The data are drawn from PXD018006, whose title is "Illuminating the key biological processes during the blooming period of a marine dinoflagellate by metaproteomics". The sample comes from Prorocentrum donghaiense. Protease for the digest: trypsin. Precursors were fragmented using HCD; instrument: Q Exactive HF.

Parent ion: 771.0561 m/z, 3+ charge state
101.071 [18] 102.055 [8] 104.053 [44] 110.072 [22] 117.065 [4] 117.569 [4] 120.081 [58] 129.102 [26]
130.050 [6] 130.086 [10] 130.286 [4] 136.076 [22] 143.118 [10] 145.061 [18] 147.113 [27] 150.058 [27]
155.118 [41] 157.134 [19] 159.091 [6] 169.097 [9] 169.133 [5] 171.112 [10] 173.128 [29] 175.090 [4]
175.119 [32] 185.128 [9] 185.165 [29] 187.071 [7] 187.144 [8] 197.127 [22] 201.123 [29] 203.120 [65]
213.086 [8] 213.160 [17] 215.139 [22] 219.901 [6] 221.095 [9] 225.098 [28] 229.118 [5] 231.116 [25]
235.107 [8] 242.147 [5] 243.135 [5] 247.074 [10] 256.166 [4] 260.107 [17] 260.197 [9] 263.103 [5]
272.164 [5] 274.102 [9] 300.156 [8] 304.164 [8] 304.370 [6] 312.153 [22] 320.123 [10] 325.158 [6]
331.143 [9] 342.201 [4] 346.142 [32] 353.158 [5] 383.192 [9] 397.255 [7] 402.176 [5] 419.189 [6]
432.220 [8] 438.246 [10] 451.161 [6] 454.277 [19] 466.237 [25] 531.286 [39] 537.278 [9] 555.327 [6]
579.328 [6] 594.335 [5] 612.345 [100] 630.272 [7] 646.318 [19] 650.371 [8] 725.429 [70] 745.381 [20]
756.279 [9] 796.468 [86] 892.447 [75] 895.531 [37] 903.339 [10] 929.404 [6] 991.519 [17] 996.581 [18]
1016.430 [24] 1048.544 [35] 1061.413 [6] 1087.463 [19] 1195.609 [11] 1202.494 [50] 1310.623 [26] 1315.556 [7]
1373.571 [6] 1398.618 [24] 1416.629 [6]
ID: SGETEDHFLADLTVALGTGHLK (confident, 99%)
Monoisotopic mass: 2310.1492 Da
Precursor error: -1.2 ppm
Source protein: phosphopyruvate hydratase (PCOR1329_LOCUS19558, A0ABN9RDG4)
Protein positions: 163-184
Measured neutral mass: 2310.146 Da
Order not shown by the fragments: S1-G2, T4-H7
Fragment annotation: 612.345 [y6]; 796.468 [y8]; 725.429 [y7]; 120.081 [imm(F)]; 1202.494 [b11]; 895.531 [y9]; 147.113 [y1]; 129.102 [y1-18]; 1398.618 [b13-18]; 1016.430 [b9]; 110.072 [imm(H)]; 1087.463 [b10]; 454.277 [y4]; 996.581 [y10]; 145.061 [b2]; 130.086 [y1-17]; 903.339 [b8]; 756.279 [b7]; 274.102 [b3]; 260.197 [y2]; 300.156 [internal-LAD]; 102.055 [imm(E)]; 397.255 [y3]; 1416.629 [b13]; 555.327 [y5]; 353.158 [internal-GTGH]; 594.335 [y6-18]; 117.065 [a2]